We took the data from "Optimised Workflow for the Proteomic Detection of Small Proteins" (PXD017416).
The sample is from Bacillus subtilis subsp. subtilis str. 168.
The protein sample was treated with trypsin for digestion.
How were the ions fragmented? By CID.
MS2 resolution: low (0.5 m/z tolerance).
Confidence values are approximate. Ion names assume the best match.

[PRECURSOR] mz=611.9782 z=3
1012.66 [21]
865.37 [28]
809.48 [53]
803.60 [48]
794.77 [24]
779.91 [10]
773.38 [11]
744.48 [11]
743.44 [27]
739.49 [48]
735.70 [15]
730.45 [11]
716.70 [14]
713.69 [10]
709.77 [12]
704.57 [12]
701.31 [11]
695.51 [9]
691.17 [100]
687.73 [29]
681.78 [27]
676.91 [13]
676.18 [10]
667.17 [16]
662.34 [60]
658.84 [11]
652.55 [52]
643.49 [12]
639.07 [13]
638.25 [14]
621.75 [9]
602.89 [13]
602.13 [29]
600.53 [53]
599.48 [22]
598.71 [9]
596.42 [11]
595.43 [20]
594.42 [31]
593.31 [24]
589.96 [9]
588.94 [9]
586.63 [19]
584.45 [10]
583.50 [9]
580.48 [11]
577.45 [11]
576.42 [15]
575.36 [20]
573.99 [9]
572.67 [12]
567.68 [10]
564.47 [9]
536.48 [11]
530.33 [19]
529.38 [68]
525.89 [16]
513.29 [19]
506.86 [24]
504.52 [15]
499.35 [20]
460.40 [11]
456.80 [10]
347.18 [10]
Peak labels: y3 +ATR (347.18), y4 +I (460.40), y5 +D (575.36), y6 +S (662.34), y7 +F (809.48), y9^2 +KL (525.89), y10^2 +Q (589.96), y13^2 +DAL (739.49), y14^2 +Q (803.60), b8^2 (456.80), b9^2 +L (513.29), b14^2 (779.91)
Ranking: {"NNQDALQKLFSDIATR": "firm"}
Modified residues: none | Precursor error: -13.8 ppm | Cleavages seen: 11 of 15 | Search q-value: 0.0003 | Protein match: Large ribosomal subunit protein bL17 (rplQ, P20277) | Species: Bacillus subtilis | Termini: one end was not made by the enzyme | Order not shown by the fragments: D4-L6, T15-R16